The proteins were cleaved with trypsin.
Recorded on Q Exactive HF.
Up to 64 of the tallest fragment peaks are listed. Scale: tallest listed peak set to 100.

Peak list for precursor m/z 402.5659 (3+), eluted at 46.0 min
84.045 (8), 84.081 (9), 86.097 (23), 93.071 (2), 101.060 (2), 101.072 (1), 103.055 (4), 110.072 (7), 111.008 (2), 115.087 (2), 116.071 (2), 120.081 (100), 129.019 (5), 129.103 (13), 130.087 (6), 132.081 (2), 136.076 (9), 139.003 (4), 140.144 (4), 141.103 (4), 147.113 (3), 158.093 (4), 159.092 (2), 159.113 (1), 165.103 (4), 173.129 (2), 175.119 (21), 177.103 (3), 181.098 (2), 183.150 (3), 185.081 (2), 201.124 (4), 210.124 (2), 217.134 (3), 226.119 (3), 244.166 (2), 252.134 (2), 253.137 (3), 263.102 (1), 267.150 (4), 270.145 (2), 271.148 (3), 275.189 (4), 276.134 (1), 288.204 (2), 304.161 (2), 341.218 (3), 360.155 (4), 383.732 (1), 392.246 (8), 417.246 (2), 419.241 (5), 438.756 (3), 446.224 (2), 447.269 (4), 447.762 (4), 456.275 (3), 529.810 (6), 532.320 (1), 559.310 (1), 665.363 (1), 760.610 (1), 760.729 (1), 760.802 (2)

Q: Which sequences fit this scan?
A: FFQPLRLER
Estimated confidence: 99%

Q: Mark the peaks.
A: 175.119 = y1, 304.161 = y2, 417.246 = y3, 392.246 = y6^2, 456.275 = y7^2, 529.810 = y8^2, 158.093 = y1-17, 383.732 = y6-17^2, 447.269 = y7-18^2, 447.762 = y7-17^2, 267.150 = a2, 226.119 = internal QP, 276.134 = internal FQ, 84.045 = immonium E-18, 86.097 = immonium L/I, 101.072 = immonium Q, 120.081 = immonium F

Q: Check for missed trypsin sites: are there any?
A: The count is 1, after R6.